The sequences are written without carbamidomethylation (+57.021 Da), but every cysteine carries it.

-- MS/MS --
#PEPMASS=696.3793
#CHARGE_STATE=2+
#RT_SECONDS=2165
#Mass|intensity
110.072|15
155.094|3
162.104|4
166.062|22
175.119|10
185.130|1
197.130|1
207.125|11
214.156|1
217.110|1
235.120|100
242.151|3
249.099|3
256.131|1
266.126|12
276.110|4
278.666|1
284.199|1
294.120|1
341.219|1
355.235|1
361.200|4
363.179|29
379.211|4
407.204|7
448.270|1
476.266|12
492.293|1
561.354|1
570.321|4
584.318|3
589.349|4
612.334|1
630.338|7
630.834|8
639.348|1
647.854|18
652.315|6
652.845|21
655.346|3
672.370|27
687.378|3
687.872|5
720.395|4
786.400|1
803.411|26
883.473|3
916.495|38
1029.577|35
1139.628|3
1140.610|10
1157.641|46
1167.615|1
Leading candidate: PHQIIMPSAIER, 70%; else PHQIIMSPAIER, 20%
Observed mass: 1390.744 Da
Interpreted peaks (best match): 235.120 [b2], 1157.641 [y10], 916.495 [y8], 1029.577 [y9], 363.179 [b3], 672.370 [y6], 803.411 [y7], 647.854 [y11²⁺], 110.072 [immonium H], 266.126 [internal-HQ], 476.266 [b4], 207.125 [a2], 175.119 [y1], 1140.610 [y10-NH3], 687.872 [precursor-NH3²⁺], 589.349 [b5], 720.395 [b6], 570.321 [y10-H2O²⁺], 379.211 [internal-HQI], 1139.628 [y10-H2O], 687.378 [precursor-H2O²⁺], 655.346 [y6-NH3], 242.151 [internal-QI], 256.131 [internal-PSA], 214.156 [internal-QI-CO], 561.354 [a5], 492.293 [internal-HQII], 185.130 [internal-AI], 448.270 [a4], 355.235 [internal-QII], 217.110 [b2-H2O]

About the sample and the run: The material is from Homo sapiens. Enzyme used for proteolysis: trypsin. Precursors were fragmented using HCD.